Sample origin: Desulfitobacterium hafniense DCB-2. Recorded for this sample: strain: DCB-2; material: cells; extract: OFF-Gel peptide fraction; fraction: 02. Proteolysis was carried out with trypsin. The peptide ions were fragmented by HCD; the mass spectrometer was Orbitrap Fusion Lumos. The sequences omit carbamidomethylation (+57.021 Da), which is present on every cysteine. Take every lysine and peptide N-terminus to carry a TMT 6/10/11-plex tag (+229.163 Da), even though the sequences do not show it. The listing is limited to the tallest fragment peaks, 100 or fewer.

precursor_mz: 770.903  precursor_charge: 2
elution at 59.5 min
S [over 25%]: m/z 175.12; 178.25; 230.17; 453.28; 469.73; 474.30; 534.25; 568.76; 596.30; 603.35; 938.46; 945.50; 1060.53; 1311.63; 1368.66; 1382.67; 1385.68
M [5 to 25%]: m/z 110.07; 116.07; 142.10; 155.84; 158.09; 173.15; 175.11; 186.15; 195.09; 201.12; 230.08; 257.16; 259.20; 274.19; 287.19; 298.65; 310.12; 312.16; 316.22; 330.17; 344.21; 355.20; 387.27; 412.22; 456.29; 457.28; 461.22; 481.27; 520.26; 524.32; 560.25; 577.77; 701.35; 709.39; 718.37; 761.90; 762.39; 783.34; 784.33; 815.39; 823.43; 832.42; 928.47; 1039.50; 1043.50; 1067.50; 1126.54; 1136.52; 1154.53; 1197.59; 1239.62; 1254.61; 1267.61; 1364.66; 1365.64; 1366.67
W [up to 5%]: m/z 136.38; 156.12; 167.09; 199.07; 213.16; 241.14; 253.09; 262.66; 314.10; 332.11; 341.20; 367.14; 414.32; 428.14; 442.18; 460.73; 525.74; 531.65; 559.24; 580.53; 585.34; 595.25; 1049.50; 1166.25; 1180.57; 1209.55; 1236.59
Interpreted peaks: 110.07 (imm(H)), 158.09 (y1-NH3), 167.09 (internal GH-CO), 175.12 (y1), 195.09 (internal GH), 201.12 (internal SL), 213.16 (internal LV), 230.08 (internal ND), 230.17 (whole tag), 253.09 (internal HN(deam)), 257.16 (y2-NH3), 259.20 (a1), 274.19 (y2), 287.19 (b1), 310.12 (internal GHN(deam)), 312.16 (internal ESL-H2O), 314.10 (internal DES-H2O), 316.22 (a2), 330.17 (internal ESL), 332.11 (internal DES), 344.21 (b2), 387.27 (y3), 412.22 (b6^2), 453.28 (a3), 456.29 (y4-H2O), 457.28 (y4-NH3), 460.73 (b7-H2O^2), 461.22 (b7-NH3^2), 469.73 (b7^2), 474.30 (y4), 481.27 (b3), 525.74 (b8-NH3^2), 534.25 (b8^2), 568.76 (b9-H2O^2), 577.77 (b9^2), 585.34 (y5-H2O), 596.30 (b4), 603.35 (y5), 701.35 (y6-NH3), 709.39 (b5), 718.37 (y6), 761.90 (parent-H2O^2), 762.39 (parent-NH3^2), 815.39 (y7-NH3), 823.43 (b6), 832.42 (y7), 928.47 (y8-NH3), 938.46 (b7), 945.50 (y8), 1039.50 (a8), 1043.50 (y9-NH3), 1049.50 (b8-H2O), 1060.53 (y9), 1067.50 (b8), 1126.54 (a9), 1136.52 (b9-H2O), 1154.53 (b9), 1180.57 (y10-NH3), 1197.59 (y10), 1236.59 (y11-H2O), 1239.62 (a10), 1254.61 (y11), 1267.61 (b10)
Putative peptide: GGHN(deam)LNDESLVR
Match confidence: 99%
Also possible: none
PTMs: deamidation on N4
Chemical formula: C61[13C]4H106N19[15N]O23
Calculated monoisotopic mass: 1539.7844 Da
Bonds covered: 11 of 11
From protein: Urocanate reductase (Dhaf_4309, B8FUP4)
Protein's organism: Desulfitobacterium hafniense
Observed mass: 1539.791 Da
Order not fixed by the main ion series: none